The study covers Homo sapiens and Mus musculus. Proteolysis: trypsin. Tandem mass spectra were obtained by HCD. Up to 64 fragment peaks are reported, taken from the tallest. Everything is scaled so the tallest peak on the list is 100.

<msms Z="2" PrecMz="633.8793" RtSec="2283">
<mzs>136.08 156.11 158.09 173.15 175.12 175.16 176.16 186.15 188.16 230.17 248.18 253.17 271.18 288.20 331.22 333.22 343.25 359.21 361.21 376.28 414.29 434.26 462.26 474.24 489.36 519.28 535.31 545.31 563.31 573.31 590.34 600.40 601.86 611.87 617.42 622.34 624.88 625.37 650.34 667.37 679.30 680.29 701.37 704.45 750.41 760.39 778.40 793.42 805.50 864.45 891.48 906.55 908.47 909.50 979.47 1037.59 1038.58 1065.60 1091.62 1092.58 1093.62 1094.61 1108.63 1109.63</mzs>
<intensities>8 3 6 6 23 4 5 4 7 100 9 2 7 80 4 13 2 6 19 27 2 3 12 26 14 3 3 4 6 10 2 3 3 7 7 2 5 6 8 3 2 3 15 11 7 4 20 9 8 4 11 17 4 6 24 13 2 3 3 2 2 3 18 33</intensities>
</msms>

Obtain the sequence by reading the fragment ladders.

The precursor is at m/z 633.8793, its charge is 2+, and its neutral mass is 1265.744 Da.

Reading from the C-terminal end, the y series starts at water plus a proton (19.018):
y1 376.28: +357.26 = K(+229.16)
y2 489.36: +113.08 = L/I
y3 617.42: +128.06 = Q
y4 704.45: +87.03 = S
y5 805.50: +101.05 = T
y6 906.55: +101.05 = T
MH+ exceeds the last y ion by 360.20, corresponding to M with the terminal +229.16

b ions in order from the N-terminus, measured from a proton (1.007):
b1 361.21: +360.20 = M with the terminal +229.16
b2 462.26: +101.05 = T
b3 563.31: +101.05 = T
b4 650.34: +87.03 = S
b5 778.40: +128.06 = Q
b6 891.48: +113.08 = L/I
Step from the last b ion to MH+ less water: 357.26 = K(+229.16)

Match = (+229.16)-MTTSQLK(+229.16), mass (calc.) = 1265.742 Da. Note that the steps do not separate L from I.

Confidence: 99%
Assignments:
230.17: whole tag
333.22: a1
361.21: b1
376.28: y1
434.26: a2
462.26: b2
489.36: y2
535.31: a3
563.31: b3
600.40: y3-NH3
617.42: y3
622.34: a4
624.88: precursor-H2O++
625.37: precursor-NH3++
650.34: b4
704.45: y4
760.39: b5-H2O
778.40: b5
805.50: y5
891.48: b6
906.55: y6
Likely interfering peptide: (+229.16)-EDVQYDLR, 2+, precursor 633.83. Ions: y1 175.12, y2 288.20, b2 474.24, b3 573.31, b4 701.37, y6 793.42, b6 979.47